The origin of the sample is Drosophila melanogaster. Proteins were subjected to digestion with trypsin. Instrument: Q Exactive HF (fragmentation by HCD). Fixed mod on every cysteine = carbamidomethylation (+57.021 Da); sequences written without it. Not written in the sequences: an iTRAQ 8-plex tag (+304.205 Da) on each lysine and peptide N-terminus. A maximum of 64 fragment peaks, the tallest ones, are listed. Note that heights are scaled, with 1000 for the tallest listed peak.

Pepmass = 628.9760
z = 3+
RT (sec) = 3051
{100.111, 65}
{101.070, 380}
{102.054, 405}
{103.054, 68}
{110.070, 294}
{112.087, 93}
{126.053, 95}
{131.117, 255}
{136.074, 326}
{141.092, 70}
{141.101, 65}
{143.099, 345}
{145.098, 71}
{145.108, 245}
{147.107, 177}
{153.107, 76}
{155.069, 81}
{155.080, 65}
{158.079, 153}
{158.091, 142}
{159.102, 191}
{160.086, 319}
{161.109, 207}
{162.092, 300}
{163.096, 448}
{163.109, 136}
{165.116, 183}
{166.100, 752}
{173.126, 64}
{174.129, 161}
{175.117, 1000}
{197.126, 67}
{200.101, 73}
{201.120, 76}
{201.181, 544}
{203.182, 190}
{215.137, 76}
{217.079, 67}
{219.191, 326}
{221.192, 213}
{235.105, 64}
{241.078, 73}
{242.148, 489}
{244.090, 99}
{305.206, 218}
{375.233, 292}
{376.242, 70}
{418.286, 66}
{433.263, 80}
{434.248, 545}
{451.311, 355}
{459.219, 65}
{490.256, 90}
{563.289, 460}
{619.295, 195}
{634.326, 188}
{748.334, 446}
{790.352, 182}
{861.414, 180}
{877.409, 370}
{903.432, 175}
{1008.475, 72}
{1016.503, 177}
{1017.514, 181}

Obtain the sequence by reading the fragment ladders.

Charge 3+ and m/z 628.9760 put the neutral mass of the precursor at 1883.906 Da.

y series, C-terminal end first, starting from the mass of water plus a proton (19.018):
y1 175.117: +156.099 = R
y3 375.233: +200.116 = tentatively L/I + S, or T + V, order unknown
y4 490.256: +115.023 = D
y5 619.295: +129.039 = E
y6 748.334: +129.039 = E
y7 861.414: +113.080 = L/I
y8 1008.475: +147.061 = F
Spacing between the final y ion and MH+: 876.44 = a gap (residues unknown)

From the N-terminus, the b series, with one proton (1.007) as its origin:
b1 434.248: +433.241 = E with the terminal +304.21
b2 563.289: +129.041 = E
b3 634.326: +71.037 = A
b5 877.409: +243.083 = tentatively D + Q, or E + N, or G + W, order unknown

What the steps support is EEA(243.083 Da)FLEED(200.116 Da)R; they leave the rest open. Leu and Ile weigh the same, so both are written L.

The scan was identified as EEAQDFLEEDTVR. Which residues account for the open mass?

243.083 = QD (calculated 243.086)
200.116 = TV (calculated 200.116)
Calculated mass 1883.906 Da; observed 1883.906 Da.

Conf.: near certain
Marked peaks:
175.117,y1
434.248,b1
563.289,b2
748.334,y6
102.054,imm E
101.070,imm Q
877.409,b5
375.233,y3
305.206,intact tag
619.295,y5
634.326,b3
861.414,y7
158.091,y1-17
112.087,imm R-17
490.256,y4
1008.475,y8